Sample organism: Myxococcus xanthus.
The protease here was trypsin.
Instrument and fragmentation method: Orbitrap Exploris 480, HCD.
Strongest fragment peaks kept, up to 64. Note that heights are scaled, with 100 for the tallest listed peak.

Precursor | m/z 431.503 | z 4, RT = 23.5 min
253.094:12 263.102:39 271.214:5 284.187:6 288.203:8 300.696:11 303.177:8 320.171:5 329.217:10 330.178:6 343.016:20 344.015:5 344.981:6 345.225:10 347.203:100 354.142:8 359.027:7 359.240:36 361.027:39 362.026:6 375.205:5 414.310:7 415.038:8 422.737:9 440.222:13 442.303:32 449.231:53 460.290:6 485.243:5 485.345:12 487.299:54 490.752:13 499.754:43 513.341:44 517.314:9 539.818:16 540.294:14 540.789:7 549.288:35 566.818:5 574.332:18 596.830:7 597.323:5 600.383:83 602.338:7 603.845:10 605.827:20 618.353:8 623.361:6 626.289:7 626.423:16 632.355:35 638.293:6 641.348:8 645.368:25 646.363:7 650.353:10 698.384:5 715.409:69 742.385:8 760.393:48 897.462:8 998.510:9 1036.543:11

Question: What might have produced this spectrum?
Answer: KVTLALVTHDAGGLTAR, almost certain, 99%

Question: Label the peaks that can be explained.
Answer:
* 347.203 = y3
* 449.231 = y9(2+)
* 760.393 = y8
* 513.341 = b5
* 499.754 = y10(2+)
* 632.355 = b13(2+)
* 549.288 = y11(2+)
* 442.303 = b4
* 645.368 = y7
* 605.827 = y12(2+)
* 574.332 = y6
* 626.423 = b6
* 539.818 = b10(2+)
* 440.222 = y9-18(2+)
* 490.752 = y10-18(2+)
* 253.094 = internal HD
* 485.345 = a5
* 603.845 = b12(2+)
* 329.217 = b3
* 517.314 = y5
* 998.510 = y10
* 742.385 = y8-18
* 354.142 = internal THD
* 897.462 = y9
* 641.348 = y13(2+)
* 596.830 = y12-18(2+)
* 414.310 = a4
* 623.361 = b13-18(2+)
* 330.178 = y3-17
* 460.290 = y4
* 566.818 = b11-17(2+)
* 597.323 = y12-17(2+)

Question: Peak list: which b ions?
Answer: b3, b4, b5, b6, b10, b12 and b13.

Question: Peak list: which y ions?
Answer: y3, y4, y5, y6, y7, y8, y9, y10, y11, y12 and y13.

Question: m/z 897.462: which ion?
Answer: The peak at m/z 897.462 is y9: the last 9 residues (HDAGGLTAR), charge 1+.